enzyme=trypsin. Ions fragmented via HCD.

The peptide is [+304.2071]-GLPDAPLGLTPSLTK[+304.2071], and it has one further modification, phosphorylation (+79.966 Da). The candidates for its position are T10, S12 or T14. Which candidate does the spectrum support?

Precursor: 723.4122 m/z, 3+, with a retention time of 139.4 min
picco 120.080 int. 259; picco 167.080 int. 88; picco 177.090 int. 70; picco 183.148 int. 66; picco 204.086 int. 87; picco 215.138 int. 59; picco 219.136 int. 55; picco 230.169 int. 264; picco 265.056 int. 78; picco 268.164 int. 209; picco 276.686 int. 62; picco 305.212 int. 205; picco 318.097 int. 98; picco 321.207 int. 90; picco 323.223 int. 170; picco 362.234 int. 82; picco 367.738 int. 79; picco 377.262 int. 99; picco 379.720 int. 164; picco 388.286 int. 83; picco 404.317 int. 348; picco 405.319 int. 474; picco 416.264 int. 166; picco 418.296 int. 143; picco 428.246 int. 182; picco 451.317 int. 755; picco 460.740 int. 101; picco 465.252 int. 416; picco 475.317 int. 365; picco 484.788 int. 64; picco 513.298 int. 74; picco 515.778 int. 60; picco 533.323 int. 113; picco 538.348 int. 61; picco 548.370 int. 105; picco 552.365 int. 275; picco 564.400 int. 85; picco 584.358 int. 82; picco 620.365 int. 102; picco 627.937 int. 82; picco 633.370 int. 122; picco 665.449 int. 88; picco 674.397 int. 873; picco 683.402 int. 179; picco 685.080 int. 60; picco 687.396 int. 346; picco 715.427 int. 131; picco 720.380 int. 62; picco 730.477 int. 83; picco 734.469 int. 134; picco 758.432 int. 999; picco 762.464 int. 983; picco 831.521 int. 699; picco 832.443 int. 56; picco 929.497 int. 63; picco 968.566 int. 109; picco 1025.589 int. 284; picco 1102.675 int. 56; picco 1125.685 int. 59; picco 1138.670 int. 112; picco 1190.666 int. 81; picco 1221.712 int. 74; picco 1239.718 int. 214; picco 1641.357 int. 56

The modification lies on S12, hence [+304.2071]-GLPDAPLGLTPS[+79.9663]LTK[+304.2071]. Evidence: y5++ at 465.252, y5 at 929.497 and b10 at 1239.718. Fits S12. Does not fit T10. Agreement with y2++ at 276.686, y2 at 552.365 and y3 at 665.449 is found for S12 but not for T14.

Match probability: 0.99
Matched peaks: 451.317 y1 +K[+304.2071], 552.365 y2 +T, 276.686 y2++, 665.449 y3 +L, 832.443 y4 +S[+79.9663], 929.497 y5 +P, 465.252 y5++, 515.778 y6++ +T, 362.234 b1 +[+304.2071]-G, 475.317 b2 +L, 687.396 b4 +PD, 758.432 b5 +A, 968.566 b7 +PL, 1025.589 b8 +G, 1138.670 b9 +L, 1239.718 b10 +T, 734.469 y4-H3PO4, 367.738 y4-H3PO4++, 831.521 y5-H3PO4, 416.264 y5-H3PO4++, 1102.675 y8-H3PO4, 1221.712 b10-H2O, 215.138 LT internal, 265.056 PS[+79.9663] internal, 268.164 PLG internal, 305.212 intact tag